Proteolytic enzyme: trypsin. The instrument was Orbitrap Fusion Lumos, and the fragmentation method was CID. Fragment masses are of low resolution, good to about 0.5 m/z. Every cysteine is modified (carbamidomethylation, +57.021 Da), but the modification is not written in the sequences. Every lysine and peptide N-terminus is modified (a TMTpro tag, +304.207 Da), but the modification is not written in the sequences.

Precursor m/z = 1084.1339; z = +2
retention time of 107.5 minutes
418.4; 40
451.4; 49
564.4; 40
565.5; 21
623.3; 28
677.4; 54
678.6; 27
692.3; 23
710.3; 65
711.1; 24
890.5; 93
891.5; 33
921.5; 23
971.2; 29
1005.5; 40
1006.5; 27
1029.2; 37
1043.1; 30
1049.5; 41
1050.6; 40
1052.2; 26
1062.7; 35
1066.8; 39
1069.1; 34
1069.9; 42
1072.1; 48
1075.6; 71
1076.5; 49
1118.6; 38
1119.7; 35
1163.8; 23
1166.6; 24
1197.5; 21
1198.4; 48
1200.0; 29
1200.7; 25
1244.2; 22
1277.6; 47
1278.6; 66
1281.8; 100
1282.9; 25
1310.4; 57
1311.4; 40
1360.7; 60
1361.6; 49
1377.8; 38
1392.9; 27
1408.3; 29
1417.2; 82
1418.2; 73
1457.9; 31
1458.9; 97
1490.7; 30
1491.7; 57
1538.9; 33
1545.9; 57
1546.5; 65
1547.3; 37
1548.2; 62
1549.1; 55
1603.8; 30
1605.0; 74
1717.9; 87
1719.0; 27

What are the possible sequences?
GNFSPLELDNVLLK
Conf.: 0.99

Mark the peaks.
451.4: y1, 564.4: y2, 623.3: b3, 677.4: y3, 678.6: y3 13C, 692.3: b4-18, 710.3: b4, 890.5: y5, 891.5: y5 13C, 1005.5: y6, 1006.5: y6 13C, 1049.5: b7, 1118.6: y7, 1277.6: b9, 1360.7: y9, 1361.6: y9 13C, 1457.9: y10, 1490.7: b11, 1603.8: b12

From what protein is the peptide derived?
Rho GTPase-activating protein 29 (ARHGAP29, Q52LW3), residues 187 to 200.